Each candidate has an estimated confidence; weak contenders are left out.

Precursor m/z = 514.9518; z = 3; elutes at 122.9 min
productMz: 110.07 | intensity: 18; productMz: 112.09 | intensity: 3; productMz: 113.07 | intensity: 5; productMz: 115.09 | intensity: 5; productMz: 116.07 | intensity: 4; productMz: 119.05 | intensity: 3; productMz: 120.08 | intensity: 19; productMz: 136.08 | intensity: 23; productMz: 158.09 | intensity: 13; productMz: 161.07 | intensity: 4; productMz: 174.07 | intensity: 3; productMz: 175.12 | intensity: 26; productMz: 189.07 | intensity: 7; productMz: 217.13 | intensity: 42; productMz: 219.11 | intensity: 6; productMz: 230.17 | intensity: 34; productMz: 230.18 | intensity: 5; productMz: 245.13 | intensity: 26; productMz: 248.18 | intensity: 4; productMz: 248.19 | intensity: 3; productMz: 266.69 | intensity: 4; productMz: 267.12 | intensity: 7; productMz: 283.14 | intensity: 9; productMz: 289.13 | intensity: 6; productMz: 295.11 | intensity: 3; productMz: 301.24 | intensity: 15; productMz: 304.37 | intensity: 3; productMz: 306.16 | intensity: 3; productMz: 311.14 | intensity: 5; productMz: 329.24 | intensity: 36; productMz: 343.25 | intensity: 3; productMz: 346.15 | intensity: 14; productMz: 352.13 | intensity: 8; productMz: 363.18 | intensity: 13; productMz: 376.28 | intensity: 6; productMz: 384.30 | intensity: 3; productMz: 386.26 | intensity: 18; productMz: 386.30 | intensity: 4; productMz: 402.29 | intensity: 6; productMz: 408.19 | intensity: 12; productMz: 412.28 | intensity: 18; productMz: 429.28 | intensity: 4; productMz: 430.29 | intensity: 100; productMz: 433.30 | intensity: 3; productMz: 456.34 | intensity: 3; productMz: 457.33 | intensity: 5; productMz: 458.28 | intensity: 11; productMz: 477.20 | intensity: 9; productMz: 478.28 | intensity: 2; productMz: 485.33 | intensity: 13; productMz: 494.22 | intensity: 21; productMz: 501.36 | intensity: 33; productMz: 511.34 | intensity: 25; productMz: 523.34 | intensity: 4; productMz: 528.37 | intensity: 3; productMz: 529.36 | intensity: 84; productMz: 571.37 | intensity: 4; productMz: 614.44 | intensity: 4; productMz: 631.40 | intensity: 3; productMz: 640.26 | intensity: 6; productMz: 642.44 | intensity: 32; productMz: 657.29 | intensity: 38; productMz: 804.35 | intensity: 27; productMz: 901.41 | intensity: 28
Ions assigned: 175.12 = y1 +R, 306.16 = y2 +M, 363.18 = y3 +G, 494.22 = y4 +M, 657.29 = y5 +Y, 804.35 = y6 +F, 901.41 = y7 +P, 329.24 = b1 +(tmt)-V, 430.29 = b2 +T, 529.36 = b3 +V, 642.44 = b4 +I, 158.09 = y1-NH3, 289.13 = y2-NH3, 346.15 = y3-NH3, 477.20 = y4-NH3, 640.26 = y5-NH3, 412.28 = b2-H2O, 511.34 = b3-H2O, 301.24 = a1, 402.29 = a2, 501.36 = a3, 614.44 = a4, 161.07 = int. MG-CO, 189.07 = int. MG, 217.13 = int. PF-CO, 245.13 = int. PF, 267.12 = int. YM-CO, 283.14 = int. FY-CO, 295.11 = int. YM, 311.14 = int. FY, 352.13 = int. YMG, 408.19 = int. PFY, 112.09 = Imm-R-NH3, 120.08 = Imm-F, 136.08 = Imm-Y, 230.17 = cleaved tag
What it could be: {"(tmt)-VTVIPFYMGMR": 0.99}
Modified residues: a TMT 6/10/11-plex tag on the N-terminus; Chemical formula: C69[13C]4H116N15[15N]O16S2; Calculated mass: 1541.8301 Da; Precursor mass error: +2.2 ppm; Share of listed intensity explained: 83%; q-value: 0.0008; Protein: Polymerase delta-interacting protein 2 (POLDIP2, Q9Y2S7); Position in protein: 243-253; Taxon: Homo sapiens; Neutral mass: 1541.834 Da

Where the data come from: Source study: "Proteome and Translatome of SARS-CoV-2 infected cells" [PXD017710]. The sample was taken from Homo sapiens. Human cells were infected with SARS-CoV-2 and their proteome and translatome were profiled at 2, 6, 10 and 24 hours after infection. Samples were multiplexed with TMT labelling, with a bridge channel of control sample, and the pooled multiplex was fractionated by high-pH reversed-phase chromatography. Recorded for this sample: run type: fraction series; material: cells; fraction: 8. The digestion used trypsin. Data were collected with HCD fragmentation on Q Exactive HF.